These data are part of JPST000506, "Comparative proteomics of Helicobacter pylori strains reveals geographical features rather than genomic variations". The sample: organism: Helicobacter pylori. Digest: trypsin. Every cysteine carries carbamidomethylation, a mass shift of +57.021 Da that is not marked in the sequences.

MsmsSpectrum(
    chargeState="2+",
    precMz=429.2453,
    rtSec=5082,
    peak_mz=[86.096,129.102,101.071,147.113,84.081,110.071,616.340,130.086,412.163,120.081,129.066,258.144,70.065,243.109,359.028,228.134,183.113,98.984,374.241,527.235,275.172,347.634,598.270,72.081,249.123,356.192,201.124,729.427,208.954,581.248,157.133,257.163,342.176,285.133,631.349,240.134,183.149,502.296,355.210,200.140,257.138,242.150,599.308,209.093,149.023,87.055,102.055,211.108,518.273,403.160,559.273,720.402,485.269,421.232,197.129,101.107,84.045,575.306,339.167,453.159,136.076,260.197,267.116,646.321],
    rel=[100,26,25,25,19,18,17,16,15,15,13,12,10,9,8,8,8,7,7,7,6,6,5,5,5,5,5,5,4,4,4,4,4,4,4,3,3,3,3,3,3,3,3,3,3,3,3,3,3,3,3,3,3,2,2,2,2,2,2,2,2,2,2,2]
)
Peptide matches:
- QNLQINK	90%
Explained intensity: 49%; Cleavages seen: 5 of 6; Precursor neutral mass: 856.476 Da
Peaks accounted for:
86.096	Imm-L/I
129.102	y_1-H2O
101.071	a_1
147.113	y_1
84.081	Imm-K-NH3
130.086	y_1-NH3
243.109	b_2
374.241	y_3
356.192	b_3
729.427	y_6
502.296	y_4
87.055	Imm-N
485.269	y_4-NH3
101.107	Imm-K
84.045	Imm-Q-NH3
339.167	b_3-NH3